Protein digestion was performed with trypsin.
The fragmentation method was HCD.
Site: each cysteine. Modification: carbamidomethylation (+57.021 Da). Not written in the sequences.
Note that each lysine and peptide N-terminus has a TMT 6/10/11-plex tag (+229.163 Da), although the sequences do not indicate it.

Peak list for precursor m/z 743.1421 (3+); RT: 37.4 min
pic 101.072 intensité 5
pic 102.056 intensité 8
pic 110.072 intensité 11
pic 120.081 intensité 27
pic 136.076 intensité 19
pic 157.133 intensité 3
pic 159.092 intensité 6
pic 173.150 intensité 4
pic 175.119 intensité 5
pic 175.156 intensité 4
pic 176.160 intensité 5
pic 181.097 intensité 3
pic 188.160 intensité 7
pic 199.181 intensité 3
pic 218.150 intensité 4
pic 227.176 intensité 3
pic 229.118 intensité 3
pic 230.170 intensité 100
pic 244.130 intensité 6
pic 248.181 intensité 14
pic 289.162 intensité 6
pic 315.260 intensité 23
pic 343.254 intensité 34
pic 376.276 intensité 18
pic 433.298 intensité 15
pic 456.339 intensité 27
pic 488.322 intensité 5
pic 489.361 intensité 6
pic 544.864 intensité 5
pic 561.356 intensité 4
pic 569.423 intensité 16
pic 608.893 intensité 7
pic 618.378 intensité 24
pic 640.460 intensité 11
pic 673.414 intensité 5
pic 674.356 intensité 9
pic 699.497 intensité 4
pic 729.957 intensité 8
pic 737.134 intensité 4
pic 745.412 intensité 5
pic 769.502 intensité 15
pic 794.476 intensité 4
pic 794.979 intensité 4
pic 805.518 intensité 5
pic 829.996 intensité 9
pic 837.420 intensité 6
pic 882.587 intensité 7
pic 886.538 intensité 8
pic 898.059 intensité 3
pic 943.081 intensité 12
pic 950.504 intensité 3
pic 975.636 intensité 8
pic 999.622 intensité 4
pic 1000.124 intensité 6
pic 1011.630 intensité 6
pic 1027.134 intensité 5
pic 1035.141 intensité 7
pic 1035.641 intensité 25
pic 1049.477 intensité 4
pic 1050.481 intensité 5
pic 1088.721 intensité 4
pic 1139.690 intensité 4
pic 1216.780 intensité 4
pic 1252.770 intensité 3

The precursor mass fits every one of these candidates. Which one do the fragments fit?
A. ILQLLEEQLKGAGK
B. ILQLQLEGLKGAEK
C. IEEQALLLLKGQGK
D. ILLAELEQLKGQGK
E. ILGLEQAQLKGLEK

The answer is D.

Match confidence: 99%
Assignments: 376.28 (y1); 433.30 (y2); 561.36 (y3); 618.38 (y4); 975.64 (y5); 488.32 (y5^2); 1088.72 (y6); 544.86 (y6^2); 1216.78 (y7); 608.89 (y7^2); 673.41 (y8^2); 729.96 (y9^2); 794.48 (y10^2); 830.00 (y11^2); 886.54 (y12^2); 943.08 (y13^2); 343.25 (b1); 456.34 (b2); 569.42 (b3); 640.46 (b4); 769.50 (b5); 882.59 (b6); 1011.63 (b7); 1139.69 (b8); 1252.77 (b9); 805.52 (b10^2); 898.06 (b12^2); 315.26 (a1); 737.13 (parent-18^3); 199.18 (LL-28 internal); 227.18 (LL internal); 101.07 (imm(Q)); 102.06 (imm(E)); 230.17 (intact tag); 794.98 (y10^2+i)